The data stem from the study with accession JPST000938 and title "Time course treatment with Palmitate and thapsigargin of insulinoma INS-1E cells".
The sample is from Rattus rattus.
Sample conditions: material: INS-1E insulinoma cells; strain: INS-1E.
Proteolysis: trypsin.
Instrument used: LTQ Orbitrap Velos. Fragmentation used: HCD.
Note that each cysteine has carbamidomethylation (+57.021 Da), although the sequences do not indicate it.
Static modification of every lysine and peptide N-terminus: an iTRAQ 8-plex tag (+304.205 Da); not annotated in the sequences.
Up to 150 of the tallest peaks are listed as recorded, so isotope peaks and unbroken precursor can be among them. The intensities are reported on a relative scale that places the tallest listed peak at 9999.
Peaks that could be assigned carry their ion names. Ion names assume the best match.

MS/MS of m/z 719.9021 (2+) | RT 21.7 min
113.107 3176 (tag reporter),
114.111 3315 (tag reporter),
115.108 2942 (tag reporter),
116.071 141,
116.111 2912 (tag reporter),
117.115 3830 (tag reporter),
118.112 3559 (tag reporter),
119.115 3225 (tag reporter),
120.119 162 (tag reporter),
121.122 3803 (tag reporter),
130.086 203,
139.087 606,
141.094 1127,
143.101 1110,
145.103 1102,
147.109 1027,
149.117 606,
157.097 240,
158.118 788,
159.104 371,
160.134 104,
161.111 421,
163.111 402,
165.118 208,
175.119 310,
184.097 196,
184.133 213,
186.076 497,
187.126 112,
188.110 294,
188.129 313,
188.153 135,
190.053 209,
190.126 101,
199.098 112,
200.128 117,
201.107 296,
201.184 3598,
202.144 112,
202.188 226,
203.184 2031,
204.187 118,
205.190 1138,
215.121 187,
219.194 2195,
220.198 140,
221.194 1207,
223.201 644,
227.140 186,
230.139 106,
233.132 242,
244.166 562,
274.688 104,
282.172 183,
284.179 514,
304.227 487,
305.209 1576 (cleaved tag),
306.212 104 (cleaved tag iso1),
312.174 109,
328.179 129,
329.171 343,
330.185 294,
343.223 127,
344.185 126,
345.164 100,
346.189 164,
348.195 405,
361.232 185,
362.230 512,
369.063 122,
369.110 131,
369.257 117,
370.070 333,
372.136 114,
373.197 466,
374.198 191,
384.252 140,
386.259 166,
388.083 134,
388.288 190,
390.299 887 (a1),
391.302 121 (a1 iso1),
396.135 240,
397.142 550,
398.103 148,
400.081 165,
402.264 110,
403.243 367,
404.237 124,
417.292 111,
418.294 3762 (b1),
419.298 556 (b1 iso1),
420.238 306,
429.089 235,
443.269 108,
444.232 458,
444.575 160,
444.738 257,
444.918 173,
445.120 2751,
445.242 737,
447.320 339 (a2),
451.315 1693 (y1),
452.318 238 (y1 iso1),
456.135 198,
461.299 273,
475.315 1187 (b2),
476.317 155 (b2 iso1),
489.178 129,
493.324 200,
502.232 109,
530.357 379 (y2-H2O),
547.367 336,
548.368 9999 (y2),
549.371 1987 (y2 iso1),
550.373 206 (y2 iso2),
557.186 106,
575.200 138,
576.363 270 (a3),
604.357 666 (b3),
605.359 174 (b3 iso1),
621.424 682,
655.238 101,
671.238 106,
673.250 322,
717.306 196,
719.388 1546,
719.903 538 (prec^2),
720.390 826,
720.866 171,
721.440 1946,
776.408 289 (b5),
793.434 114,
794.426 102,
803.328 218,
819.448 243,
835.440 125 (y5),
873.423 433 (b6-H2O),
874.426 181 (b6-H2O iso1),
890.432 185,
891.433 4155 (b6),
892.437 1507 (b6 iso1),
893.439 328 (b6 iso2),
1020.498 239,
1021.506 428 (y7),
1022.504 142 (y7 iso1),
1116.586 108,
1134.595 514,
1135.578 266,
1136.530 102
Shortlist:
1) IGEDGDPK (0.99)
Molecular formula: C48[13C]14H103N15[15N]2O21; Calculated monoisotopic mass: 1437.7925 Da; Mass error: -2.0 ppm; Explained intensity: 56%; Bond coverage: 6 of 7; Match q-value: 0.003